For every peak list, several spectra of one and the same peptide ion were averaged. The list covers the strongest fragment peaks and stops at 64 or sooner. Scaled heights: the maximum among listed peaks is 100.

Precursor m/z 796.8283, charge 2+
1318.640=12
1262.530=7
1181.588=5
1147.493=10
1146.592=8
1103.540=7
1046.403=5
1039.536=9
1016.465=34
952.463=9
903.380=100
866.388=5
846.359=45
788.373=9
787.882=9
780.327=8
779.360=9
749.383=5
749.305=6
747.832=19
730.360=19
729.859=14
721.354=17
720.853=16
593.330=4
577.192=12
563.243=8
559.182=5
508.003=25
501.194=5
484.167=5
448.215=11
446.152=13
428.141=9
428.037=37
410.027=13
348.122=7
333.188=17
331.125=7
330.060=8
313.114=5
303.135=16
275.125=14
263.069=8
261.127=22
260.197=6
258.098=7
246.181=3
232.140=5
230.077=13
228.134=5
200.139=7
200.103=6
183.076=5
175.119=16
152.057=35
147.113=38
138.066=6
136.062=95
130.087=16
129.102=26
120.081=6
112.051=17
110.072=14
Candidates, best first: {"N(+0.98)NTDMLGPGEDDTGR": "55%", "NN(+0.98)TDMLGPGEDDTGR": "45%"}
Positional isomers that this scan does not fully resolve.
Explained peaks under the best match:
175.119: y(1)
230.077: b(2)
232.140: y(2)
313.114: b(3)-H2O
331.125: b(3)
333.188: y(3)
348.122: internal TDM
428.141: b(4)-H2O
446.152: b(4)
448.215: y(4)
559.182: b(5)-H2O
563.243: y(5)
577.192: b(5)
749.305: y(7)
846.359: y(8)
903.380: y(9)
1016.465: y(10)
1262.530: y(12)

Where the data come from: Taxonomy: Escherichia coli. Acquired with HCD fragmentation.